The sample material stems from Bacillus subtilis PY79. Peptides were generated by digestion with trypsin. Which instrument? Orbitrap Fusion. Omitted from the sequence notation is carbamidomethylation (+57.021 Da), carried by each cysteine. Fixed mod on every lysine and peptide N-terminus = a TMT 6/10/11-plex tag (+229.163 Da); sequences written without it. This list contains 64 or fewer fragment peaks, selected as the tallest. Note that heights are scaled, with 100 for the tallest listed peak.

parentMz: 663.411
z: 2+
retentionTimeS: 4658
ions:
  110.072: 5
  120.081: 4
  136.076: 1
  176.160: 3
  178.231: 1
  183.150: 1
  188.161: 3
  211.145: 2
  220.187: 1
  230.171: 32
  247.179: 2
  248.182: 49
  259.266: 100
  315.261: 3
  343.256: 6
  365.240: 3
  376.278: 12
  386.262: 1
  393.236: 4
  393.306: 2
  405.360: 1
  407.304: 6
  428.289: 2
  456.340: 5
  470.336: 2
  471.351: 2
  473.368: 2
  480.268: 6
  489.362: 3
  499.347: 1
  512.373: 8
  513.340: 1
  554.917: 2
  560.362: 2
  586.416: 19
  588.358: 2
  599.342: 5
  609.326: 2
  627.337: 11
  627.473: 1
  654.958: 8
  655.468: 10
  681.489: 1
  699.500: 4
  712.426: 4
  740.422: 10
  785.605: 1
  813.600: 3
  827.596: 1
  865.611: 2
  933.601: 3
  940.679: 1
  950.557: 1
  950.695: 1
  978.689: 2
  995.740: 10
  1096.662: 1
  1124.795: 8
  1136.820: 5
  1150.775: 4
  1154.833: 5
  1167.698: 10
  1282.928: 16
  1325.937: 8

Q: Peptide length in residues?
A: It has 7 residues.

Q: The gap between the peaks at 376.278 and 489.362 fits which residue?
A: A residue mass of 113.084, that of leucine or isoleucine (L/I), matches the observed gap of 113.084.

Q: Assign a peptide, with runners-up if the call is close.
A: {"YSFLPLK": "90%"}

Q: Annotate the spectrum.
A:
y1 +K	376.278
y2 +L	489.362
y3 +P	586.416
y4 +L	699.500
y6 +SF	933.601
b1 +Y	393.236
b2 +S	480.268
b3 +F	627.337
b4 +L	740.422
b6 +PL	950.557
y2-H2O	471.351
y4-H2O	681.489
b3-H2O	609.326
a1	365.240
a3	599.342
a4	712.426
immonium F	120.081
immonium Y	136.076
intact tag	230.171

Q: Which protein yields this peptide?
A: Uncharacterized protein YqhO (yqhO, P54513), residues 73 to 79.

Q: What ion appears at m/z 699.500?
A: It is y4 at m/z 699.500: the last 4 residues (LPLK), charge 1+.